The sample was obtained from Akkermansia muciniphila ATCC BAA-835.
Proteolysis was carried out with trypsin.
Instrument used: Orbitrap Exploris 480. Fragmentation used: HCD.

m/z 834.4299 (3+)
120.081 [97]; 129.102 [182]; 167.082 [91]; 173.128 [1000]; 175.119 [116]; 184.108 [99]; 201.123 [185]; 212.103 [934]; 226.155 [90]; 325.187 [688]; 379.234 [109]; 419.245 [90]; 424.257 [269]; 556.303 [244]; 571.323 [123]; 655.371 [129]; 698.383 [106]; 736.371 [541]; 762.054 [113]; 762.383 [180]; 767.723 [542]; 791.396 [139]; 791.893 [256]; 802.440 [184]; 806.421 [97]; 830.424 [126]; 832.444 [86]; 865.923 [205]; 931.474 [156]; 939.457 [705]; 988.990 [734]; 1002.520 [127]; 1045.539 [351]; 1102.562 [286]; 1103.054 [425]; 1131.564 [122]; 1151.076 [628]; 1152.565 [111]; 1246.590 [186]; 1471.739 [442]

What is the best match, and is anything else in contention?
1. SIPNIVFMQPKDEAEFVHMLR: secure

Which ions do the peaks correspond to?
y1 at 175.119, y3 at 419.245, y4 at 556.303, y5 at 655.371, y6 at 802.440, y8 at 1002.520, y9 at 1131.564, y10 at 1246.590, y12 at 1471.739, y12^2 at 736.371, y14^2 at 865.923, y15^2 at 939.457, y16^2 at 988.990, y17^2 at 1045.539, y18^2 at 1102.562, y19^2 at 1151.076, y19^3 at 767.723, b2 at 201.123, y13-H2O^2 at 791.396, y13-NH3^2 at 791.893, a2 at 173.128, internal-PN-CO at 184.108, internal-PN at 212.103, internal-PK at 226.155, internal-IPN at 325.187, internal-PNIV at 424.257, internal-PNIVF at 571.323, immonium F at 120.081, y18^2 M+1 at 1103.054